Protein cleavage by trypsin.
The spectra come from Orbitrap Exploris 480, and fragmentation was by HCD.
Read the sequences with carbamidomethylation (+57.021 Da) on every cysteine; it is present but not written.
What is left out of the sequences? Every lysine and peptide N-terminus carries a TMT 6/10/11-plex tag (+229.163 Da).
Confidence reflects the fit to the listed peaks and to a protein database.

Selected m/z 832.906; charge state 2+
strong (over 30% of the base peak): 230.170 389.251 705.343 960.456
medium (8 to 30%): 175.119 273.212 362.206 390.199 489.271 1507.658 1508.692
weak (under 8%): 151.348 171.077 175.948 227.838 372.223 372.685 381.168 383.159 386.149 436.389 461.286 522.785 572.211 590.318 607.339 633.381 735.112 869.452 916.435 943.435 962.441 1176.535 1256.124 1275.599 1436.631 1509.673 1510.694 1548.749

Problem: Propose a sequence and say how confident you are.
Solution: CVTDPCQADTIR
ID confidence: good, 90%
Also possible: -

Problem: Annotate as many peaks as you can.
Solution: [(175.119, "y1"), (389.251, "y3"), (960.456, "y8"), (1176.535, "y10"), (1275.599, "y11"), (390.199, "b1"), (489.271, "b2"), (590.318, "b3"), (705.343, "b4"), (372.223, "y3-NH3"), (943.435, "y8-NH3"), (362.206, "a1"), (386.149, "int. PCQ"), (572.211, "int. PCQAD"), (230.170, "intact tag")]

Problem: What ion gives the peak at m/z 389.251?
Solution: m/z 389.251 corresponds to y3, i.e. the last 3 residues (TIR), charge 1+.

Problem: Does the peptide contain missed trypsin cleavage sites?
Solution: Zero missed sites.